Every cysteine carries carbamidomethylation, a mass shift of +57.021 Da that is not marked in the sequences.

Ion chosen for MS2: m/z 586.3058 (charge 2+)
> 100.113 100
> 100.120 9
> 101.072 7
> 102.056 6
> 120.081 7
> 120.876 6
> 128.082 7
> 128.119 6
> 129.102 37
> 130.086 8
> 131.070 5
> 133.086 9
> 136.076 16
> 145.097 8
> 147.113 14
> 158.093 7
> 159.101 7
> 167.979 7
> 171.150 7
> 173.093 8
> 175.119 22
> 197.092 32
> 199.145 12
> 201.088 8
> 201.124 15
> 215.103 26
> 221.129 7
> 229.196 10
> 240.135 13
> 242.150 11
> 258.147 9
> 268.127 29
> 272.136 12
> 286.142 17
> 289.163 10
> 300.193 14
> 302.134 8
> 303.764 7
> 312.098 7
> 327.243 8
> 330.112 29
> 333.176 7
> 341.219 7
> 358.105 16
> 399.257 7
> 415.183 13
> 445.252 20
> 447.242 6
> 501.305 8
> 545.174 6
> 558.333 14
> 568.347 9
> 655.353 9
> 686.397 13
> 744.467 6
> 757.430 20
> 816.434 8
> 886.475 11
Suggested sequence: [Acetyl]-ATAEAQIGVNR
Certainty: 0.99
Modified residues: acetylation on the N-terminus; Monoisotopic mass: 1170.5993 Da; Mass error: -1.9 ppm; Cleavages seen: 8 of 10; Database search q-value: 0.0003; Observed mass: 1170.597 Da; Residues the ladder does not order: A1-T2, G8-V9
Peak identities: 197.092 = b2-H2O, 268.127 = b3-H2O, 215.103 = b2, 175.119 = y1, 445.252 = y4, 757.430 = y7, 286.142 = b3, 558.333 = y5, 686.397 = y6, 415.183 = b4, 272.136 = y2-NH3, 886.475 = y8, 289.163 = y2, 258.147 = a3, 302.134 = int TAE, 158.093 = y1-NH3, 101.072 = immonium Q, 102.056 = immonium E

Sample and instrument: Derived from Drosophila melanogaster. Proteolysis: trypsin. Fragmentation by HCD; spectra measured on Q Exactive.